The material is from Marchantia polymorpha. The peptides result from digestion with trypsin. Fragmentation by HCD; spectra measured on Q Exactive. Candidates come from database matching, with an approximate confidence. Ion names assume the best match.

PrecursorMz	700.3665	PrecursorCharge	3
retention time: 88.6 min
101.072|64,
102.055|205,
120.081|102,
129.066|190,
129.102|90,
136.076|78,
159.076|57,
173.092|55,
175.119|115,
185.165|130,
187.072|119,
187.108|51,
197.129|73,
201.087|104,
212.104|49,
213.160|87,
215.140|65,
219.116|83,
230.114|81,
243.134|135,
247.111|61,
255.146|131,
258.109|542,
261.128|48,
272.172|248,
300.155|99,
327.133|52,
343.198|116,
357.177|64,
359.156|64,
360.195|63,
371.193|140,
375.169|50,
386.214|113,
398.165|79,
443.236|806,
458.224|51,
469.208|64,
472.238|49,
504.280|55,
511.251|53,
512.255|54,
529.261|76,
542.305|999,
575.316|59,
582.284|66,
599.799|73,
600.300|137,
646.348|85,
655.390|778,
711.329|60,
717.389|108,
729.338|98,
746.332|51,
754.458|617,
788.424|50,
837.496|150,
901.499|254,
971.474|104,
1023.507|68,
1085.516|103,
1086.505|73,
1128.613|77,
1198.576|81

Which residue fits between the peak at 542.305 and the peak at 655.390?
Between the peaks lies a gap of 113.085, matching leucine or isoleucine (L/I), for which the residue mass is 113.084.

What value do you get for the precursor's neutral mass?
That works out to 2098.078 Da: (m/z − 1.00728) × 3.

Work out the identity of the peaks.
{"a(2)": 101.07, "immonium E": 102.06, "b(2)": 129.07, "int(SA)": 159.08, "int(AE-CO)": 173.09, "y(1)": 175.12, "int(VI-CO)": 185.17, "int(GE)": 187.07, "int(AE)": 201.09, "int(NP)": 212.10, "int(VI)": 213.16, "int(EL-CO)": 215.14, "int(M(ox)V-CO)": 219.12, "a(3)": 230.11, "int(EL)": 243.13, "int(M(ox)V)": 247.11, "y(2)-NH3": 255.15, "b(3)": 258.11, "int(LM(ox))": 261.13, "y(2)": 272.17, "int(GEL)": 300.16, "a(4)": 343.20, "int(LEN)": 357.18, "int(SAAE)": 359.16, "int(LM(ox)V)": 360.20, "b(4)": 371.19, "int(NLM(ox))": 375.17, "y(3)": 386.21, "y(4)": 443.24, "b(5)": 458.22, "b(6)-H2O": 511.25, "b(6)": 529.26, "y(5)": 542.31, "b(7)-H2O": 582.28, "b(7)": 600.30, "y(6)": 655.39, "b(8)-H2O": 711.33, "b(8)": 729.34, "y(7)": 754.46, "y(8)-CH4SO": 837.50, "y(8)": 901.50, "b(10)": 971.47, "b(11)": 1085.52, "y(10)": 1128.61}

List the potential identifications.
AGELSAAELENLM(ox)VIVGNPR (almost certain)

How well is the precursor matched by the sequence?
The theoretical m/z is 700.3649, which gives an error of +2.3 ppm.